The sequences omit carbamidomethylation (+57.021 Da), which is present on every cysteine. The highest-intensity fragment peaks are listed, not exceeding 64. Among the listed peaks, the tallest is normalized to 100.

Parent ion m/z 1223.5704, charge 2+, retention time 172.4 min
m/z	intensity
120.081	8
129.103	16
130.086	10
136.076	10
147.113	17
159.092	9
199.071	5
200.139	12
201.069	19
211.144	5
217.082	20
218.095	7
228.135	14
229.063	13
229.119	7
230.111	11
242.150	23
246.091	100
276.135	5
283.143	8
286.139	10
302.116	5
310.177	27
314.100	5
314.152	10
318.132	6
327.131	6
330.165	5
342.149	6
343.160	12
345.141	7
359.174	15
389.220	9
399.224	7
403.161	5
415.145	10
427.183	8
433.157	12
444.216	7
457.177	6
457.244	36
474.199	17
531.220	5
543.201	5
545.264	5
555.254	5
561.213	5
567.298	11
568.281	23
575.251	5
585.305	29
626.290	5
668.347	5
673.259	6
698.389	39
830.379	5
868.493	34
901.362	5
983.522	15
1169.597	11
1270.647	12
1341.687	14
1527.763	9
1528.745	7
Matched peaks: 147.113 y1, 310.177 y2, 457.244 y3, 585.305 y4, 698.389 y5, 868.493 y7, 983.522 y8, 1169.597 y9, 1270.647 y10, 1341.687 y11, 1527.763 y12, 246.091 b2, 359.174 b3, 474.199 b4, 575.251 b5, 129.103 y1-H2O, 130.086 y1-NH3, 568.281 y4-NH3, 229.063 b2-NH3, 342.149 b3-NH3, 457.177 b4-NH3, 218.095 a2, 199.071 DT-H2O internal, 200.139 NI-CO internal, 217.082 DT internal, 228.135 NI internal, 229.119 ID internal, 230.111 TQ internal, 242.150 LQ internal, 276.135 QF internal, 286.139 DGI internal, 302.116 WD internal, 318.132 TDT internal, 327.131 DTQ-H2O internal, 330.165 IDT internal, 343.160 NID internal, 345.141 DTQ internal, 389.220 LQF internal, 399.224 DGIL internal, 403.161 TWD internal, 433.157 DTDT internal, 531.220 DTQW internal, 120.081 immonium F, 136.076 immonium Y, 159.092 immonium W
Call: MNIDTDTQWATWDGILQFYK
Confidence in the match: firm, 99%
Modifications: none | Formula: C112H160N26O34S | Monoisotopic mass: 2445.1311 Da | Explained intensity: 83% | Bonds covered: 15 of 19 | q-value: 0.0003

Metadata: Species listed for the study: Candida albicans and Proteus mirabilis HI4320. Conditions of this sample: strain: HI4320; medium: KBM cell culture medium; treatment: none (unconditioned medium); time: 5 h. The proteins underwent trypsin digestion. For these measurements the instrument was Q Exactive HF.